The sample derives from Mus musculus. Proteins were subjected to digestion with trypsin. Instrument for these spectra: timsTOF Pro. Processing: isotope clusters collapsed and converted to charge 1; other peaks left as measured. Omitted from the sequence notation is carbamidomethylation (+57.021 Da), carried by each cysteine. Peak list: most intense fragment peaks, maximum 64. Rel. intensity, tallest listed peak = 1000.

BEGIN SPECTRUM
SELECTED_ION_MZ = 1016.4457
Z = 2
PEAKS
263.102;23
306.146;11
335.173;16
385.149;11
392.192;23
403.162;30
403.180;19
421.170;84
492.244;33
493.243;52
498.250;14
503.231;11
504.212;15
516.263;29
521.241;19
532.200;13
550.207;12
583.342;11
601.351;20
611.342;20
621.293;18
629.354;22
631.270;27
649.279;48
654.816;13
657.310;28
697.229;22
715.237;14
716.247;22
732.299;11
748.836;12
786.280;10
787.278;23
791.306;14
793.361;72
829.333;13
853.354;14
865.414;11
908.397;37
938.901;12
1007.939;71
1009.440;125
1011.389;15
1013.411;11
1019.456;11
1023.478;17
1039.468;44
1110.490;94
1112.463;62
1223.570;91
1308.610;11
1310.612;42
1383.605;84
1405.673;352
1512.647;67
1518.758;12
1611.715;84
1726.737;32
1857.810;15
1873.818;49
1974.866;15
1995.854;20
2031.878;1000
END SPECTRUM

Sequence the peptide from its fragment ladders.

The precursor ion (m/z 1016.4457, charge 2+) has a neutral mass of 2030.877 Da.

y fragments, read from the C-terminus, starting with one water and one proton (19.018):
y(n) 335.173: +316.155 = an unassigned stretch
y(n) 392.192: +57.019 = G
y(n) 493.243: +101.051 = T
y(n) 793.361: +300.118 = possibly H + Y, or N + W
y(n) 908.397: +115.036 = D
y(n) 1009.440: +101.043 = T
y(n) 1110.490: +101.050 = T
y(n) 1223.570: +113.080 = L/I
y(n) 1383.605: +160.035 = C(+57.02)
y(n) 1512.647: +129.042 = E
y(n) 1611.715: +99.068 = V
y(n) 1726.737: +115.022 = D
y(n) 1873.818: +147.081 = F
y(n) 1974.866: +101.048 = T
Last y ion to whole peptide (MH+): 57.02 = G

b ions read from the N-terminal end; the starting point is a proton (1.007):
b(n) 306.146: +305.139 = an unassigned stretch
b(n) 421.170: +115.024 = D
b(n) 649.279: +228.109 = possibly D + L/I, or E + V, or M + P

These steps get as far as GTFDVECLTTD[gap 300.118]TG[gap 316.155], leaving the gaps open. I and L are not distinguished.

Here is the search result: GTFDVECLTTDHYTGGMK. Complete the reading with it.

HY weighs 300.122, for the gap of 300.118.
GMK weighs 316.157, for the gap of 316.155.
The peptide's calculated mass is 2030.871 Da.

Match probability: 0.99
Peaks accounted for: 335.173 = y3+; 392.192 = y4+; 493.243 = y5+; 793.361 = y7+; 908.397 = y8+; 1009.440 = y9+; 1110.490 = y10+; 1223.570 = y11+; 1383.605 = y12+; 1512.647 = y13+; 1611.715 = y14+; 1726.737 = y15+; 1873.818 = y16+; 1974.866 = y17+; 306.146 = b3+; 421.170 = b4+; 649.279 = b6+; 403.162 = b4-H2O+; 631.270 = b6-H2O+; 791.306 = b7-H2O+; 1007.939 = prec-NH3++; 2031.878 = prec+; 504.212 = internal-ECLT